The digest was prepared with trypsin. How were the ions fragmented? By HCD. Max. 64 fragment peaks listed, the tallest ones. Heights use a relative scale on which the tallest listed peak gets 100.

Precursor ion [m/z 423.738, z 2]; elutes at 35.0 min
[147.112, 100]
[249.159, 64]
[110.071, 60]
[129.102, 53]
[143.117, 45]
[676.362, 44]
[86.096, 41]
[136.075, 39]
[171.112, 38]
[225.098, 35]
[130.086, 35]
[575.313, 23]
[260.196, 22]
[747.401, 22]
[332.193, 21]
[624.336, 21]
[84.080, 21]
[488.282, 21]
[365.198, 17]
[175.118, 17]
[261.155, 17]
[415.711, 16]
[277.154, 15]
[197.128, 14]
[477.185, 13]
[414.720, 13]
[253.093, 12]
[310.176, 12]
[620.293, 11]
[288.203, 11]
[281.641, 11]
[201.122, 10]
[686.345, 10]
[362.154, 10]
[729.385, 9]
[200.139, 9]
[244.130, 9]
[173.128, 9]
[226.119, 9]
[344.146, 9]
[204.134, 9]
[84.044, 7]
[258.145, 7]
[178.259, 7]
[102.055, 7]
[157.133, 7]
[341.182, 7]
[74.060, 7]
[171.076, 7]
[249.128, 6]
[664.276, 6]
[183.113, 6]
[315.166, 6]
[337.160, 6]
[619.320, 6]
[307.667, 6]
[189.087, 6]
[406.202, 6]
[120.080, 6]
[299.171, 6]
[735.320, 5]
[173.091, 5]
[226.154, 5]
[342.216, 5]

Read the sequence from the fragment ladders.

The precursor, m/z 423.738 with charge state 2+, has neutral mass 845.461 Da.

y series, read from the C-terminus, starting from water plus a proton (19.018):
y1 147.112: +128.094 = K
y2 261.155: +114.043 = N
y3 332.193: +71.038 = A
y? 488.282: +156.089 = tentatively R, or G + V, order unknown
y? 575.313: +87.031 = S
y? 676.362: +101.049 = T
y? 747.401: +71.039 = A
MH+ - last y ion: 99.07 = V

These steps get as far as VATS(156.089 Da)ANK, leaving the gaps open.

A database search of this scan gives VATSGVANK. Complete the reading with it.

Gap 156.089 -> GV (156.090)
Calculated mass 845.461 Da; observed 845.461 Da.

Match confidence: high
Identified fragments:
147.112	y(1)
129.102	y(1)-H2O
143.117	a(2)
676.362	y(7)
171.112	b(2)
130.086	y(1)-NH3
575.313	y(6)
747.401	y(8)
332.193	y(3)
84.080	Imm-K-NH3
488.282	y(5)
365.198	y(8)-H2O^2+
261.155	y(2)
729.385	y(8)-H2O
244.130	y(2)-NH3
341.182	b(4)-H2O
74.060	Imm-T
315.166	y(3)-NH3